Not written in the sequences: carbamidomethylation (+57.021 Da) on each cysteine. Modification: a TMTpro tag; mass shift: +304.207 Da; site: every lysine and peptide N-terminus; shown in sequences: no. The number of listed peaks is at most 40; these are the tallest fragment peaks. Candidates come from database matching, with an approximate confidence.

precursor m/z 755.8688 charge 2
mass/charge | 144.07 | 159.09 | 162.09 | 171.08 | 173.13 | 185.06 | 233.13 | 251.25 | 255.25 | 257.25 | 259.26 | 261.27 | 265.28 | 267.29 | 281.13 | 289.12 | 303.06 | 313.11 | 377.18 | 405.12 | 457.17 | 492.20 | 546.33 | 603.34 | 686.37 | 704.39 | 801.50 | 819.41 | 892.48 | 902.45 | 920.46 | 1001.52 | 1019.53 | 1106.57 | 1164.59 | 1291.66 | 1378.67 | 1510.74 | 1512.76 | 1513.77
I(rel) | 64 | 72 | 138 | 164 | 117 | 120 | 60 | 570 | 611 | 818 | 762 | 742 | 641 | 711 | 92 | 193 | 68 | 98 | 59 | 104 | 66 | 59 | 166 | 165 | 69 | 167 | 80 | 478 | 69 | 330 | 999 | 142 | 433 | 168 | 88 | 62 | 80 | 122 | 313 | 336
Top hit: GPSGTDTVSGQSN, probability 99%
Modified residues: only the fixed ones; Elemental formula: C54[13C]7H100N16[15N]2O26; Error: -0.1 ppm; Share of listed intensity explained: 30%; Specificity: one end was not made by the enzyme
Interpreted peaks:
ion	m/z
b7	920.46
b6	819.41
b8	1019.53
b7-H2O	902.45
b9	1106.57
b5	704.39
b4	603.34
b8-H2O	1001.52
precursor	1510.74
b12	1378.67
y5	492.20

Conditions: The sample was obtained from Cricetulus griseus. The digesting enzyme was trypsin. Measured on timsTOF Pro.